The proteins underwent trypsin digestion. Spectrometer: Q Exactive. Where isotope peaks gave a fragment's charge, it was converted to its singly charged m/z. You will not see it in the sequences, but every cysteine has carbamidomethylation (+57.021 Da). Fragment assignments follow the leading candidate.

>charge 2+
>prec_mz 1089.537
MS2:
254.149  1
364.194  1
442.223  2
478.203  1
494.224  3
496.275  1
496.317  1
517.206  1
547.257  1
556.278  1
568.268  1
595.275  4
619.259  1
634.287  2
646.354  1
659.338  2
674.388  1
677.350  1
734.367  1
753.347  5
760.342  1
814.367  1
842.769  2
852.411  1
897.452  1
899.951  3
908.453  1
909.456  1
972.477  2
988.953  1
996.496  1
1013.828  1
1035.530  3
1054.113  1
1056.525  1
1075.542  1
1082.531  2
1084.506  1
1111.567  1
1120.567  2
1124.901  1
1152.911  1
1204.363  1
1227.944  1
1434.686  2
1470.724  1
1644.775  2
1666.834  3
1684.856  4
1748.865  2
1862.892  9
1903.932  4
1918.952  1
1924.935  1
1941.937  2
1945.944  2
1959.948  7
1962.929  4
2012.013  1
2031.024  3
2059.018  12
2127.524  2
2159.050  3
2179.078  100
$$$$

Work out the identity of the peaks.
y5 = 494.224; b5-H2O = 496.275; y6 = 595.275; b6-H2O = 659.338; b6 = 677.350; b7 = 734.367; y8 = 753.347; y9 = 852.411; b17²⁺ = 908.453; b16-H2O = 1666.834; b16 = 1684.856; y18 = 1862.892; b19-H2O = 1941.937; y19-H2O = 1945.944; b19 = 1959.948; a20 = 2031.024; b20 = 2059.018

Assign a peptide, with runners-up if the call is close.
LTTPTYGDLNHLVSATMSGVT (99%)

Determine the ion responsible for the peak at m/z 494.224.
m/z: 494.224 | Ion: y5 | Description: the last 5 residues (MSGVT), charge 1+

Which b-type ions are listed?
b6, b7, b16, b17, b19 and b20.